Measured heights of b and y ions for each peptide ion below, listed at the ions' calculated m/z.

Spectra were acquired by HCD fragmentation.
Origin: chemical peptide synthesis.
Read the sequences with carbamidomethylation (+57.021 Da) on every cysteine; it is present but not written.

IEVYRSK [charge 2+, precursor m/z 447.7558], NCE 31
'147.113': 30 y(1)
'234.145': 20 y(2)
'243.134': 390 b(2)
'326.692': 70 y(5)^2+
'342.202': 20 b(3)
'390.246': 50 y(3)
'391.214': 50 y(6)^2+
'553.309': 320 y(4)
'652.378': 1000 y(5)
'781.420': 750 y(6)

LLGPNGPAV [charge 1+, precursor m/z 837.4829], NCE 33
'189.123': 40 y(2)
'227.175': 60 b(2)
'284.197': 100 b(3)
'286.176': 740 y(3)
'343.198': 420 y(4)
'381.250': 20 b(4)
'457.241': 70 y(5)
'495.293': 80 b(5)
'552.314': 120 b(6)
'554.293': 680 y(6)
'611.315': 1000 y(7)
'649.367': 10 b(7)
'720.404': 50 b(8)
'724.399': 90 y(8)

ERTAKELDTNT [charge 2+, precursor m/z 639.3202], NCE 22
'234.108': 200 y(2)
'335.156': 250 y(3)
'450.183': 100 y(4)
'458.236': 150 b(4)
'472.246': 200 b(8)^2+
'522.770': 350 b(9)^2+
'563.267': 150 y(5)
'574.799': 800 y(10)^2+
'579.791': 1000 b(10)^2+
'586.331': 200 b(5)
'692.310': 50 y(6)
'715.373': 200 b(6)
'828.457': 300 b(7)
'943.484': 600 b(8)
'992.490': 100 y(9)
'1044.532': 150 b(9)

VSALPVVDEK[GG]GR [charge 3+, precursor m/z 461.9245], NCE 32
'175.119': 50 y(1)
'187.108': 140 b(2)
'232.140': 120 y(2)
'258.145': 130 b(3)
'359.678': 30 y(5)^2+
'371.229': 130 b(4)
'409.212': 40 y(6)^2+
'468.282': 130 b(5)
'474.278': 210 y(3)
'507.272': 700 y(8)^2+
'563.814': 50 y(9)^2+
'567.350': 60 b(6)
'603.321': 310 y(4)
'718.348': 920 y(5)
'817.416': 1000 y(6)
'916.485': 300 y(7)
'1013.537': 590 y(8)

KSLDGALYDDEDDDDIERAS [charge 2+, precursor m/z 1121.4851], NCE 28
'216.134': 60 b(2)
'329.218': 120 b(3)
'333.188': 190 y(3)
'444.245': 1000 b(4)
'462.231': 140 y(4)
'501.267': 60 b(5)
'572.304': 370 b(6)
'575.315': 440 y(5)
'685.388': 490 b(7)
'690.342': 340 y(6)
'805.369': 310 y(7)
'834.331': 20 b(15)^2+
'848.451': 280 b(8)
'899.866': 10 y(16)^2+
'920.396': 300 y(8)
'957.380': 10 y(17)^2+
'963.478': 310 b(9)
'1013.922': 70 y(18)^2+
'1033.445': 160 b(18)^2+
'1035.422': 140 y(9)
'1057.438': 80 y(19)^2+
'1068.964': 200 b(19)^2+
'1078.505': 200 b(10)
'1164.465': 260 y(10)
'1207.548': 50 b(11)
'1279.492': 260 y(11)
'1322.575': 70 b(12)
'1394.519': 180 y(12)
'1437.602': 40 b(13)
'1552.629': 10 b(14)
'1557.582': 40 y(13)
'1670.666': 10 y(14)

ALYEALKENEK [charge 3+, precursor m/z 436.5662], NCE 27
'147.113': 30 y(1)
'185.128': 100 b(2)
'390.198': 20 y(3)
'416.232': 130 y(7)^2+
'477.234': 20 b(4)
'480.753': 130 y(8)^2+
'519.241': 50 y(4)
'562.285': 1000 y(9)^2+
'618.827': 200 y(10)^2+
'647.336': 90 y(5)
'760.420': 70 y(6)
'831.457': 180 y(7)
'960.500': 60 y(8)

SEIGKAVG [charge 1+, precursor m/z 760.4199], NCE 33
'217.082': 430 b(2)
'330.166': 230 b(3)
'374.240': 160 y(4)
'387.187': 140 b(4)
'431.261': 250 y(5)
'515.282': 320 b(5)
'544.345': 160 y(6)
'586.320': 1000 b(6)
'685.388': 520 b(7)

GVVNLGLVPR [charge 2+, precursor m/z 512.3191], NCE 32
'157.097': 170 b(2)
'175.119': 40 y(1)
'256.166': 80 b(3)
'272.172': 230 y(2)
'327.719': 10 y(6)^2+
'370.208': 40 b(4)
'371.240': 160 y(3)
'483.293': 60 b(5)
'484.324': 130 y(4)
'541.346': 1000 y(5)
'654.430': 320 y(6)
'768.473': 560 y(7)
'867.541': 210 y(8)

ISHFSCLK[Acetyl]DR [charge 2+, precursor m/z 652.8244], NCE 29
'175.119': 120 y(1)
'201.123': 30 b(2)
'290.146': 30 y(2)
'338.182': 260 b(3)
'460.251': 50 y(3)
'485.251': 70 b(4)
'552.766': 1000 y(8)^2+
'572.283': 10 b(5)
'573.336': 40 y(4)
'596.282': 490 y(9)^2+
'732.313': 10 b(6)
'733.366': 130 y(5)
'820.398': 650 y(6)
'967.467': 730 y(7)
'1104.526': 70 y(8)
'1130.530': 30 b(9)
'1191.557': 30 y(9)

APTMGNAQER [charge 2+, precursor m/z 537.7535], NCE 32
'169.097': 240 b(2)
'175.119': 90 y(1)
'270.145': 230 b(3)
'304.162': 40 y(2)
'401.185': 30 b(4)
'403.185': 30 y(7)^2+
'432.220': 70 y(3)
'453.709': 30 y(8)^2+
'502.235': 800 y(9)^2+
'503.257': 120 y(4)
'617.300': 170 y(5)
'674.322': 930 y(6)
'805.362': 790 y(7)
'906.410': 1000 y(8)
'1003.463': 70 y(9)

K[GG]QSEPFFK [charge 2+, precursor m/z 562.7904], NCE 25
'147.113': 290 y(1)
'294.181': 170 y(2)
'371.204': 290 b(2)
'458.236': 50 b(3)
'538.302': 650 y(4)
'587.278': 280 b(4)
'667.345': 50 y(5)
'684.331': 40 b(5)
'754.377': 1000 y(6)
'831.400': 190 b(6)
'882.436': 190 y(7)
'978.468': 190 b(7)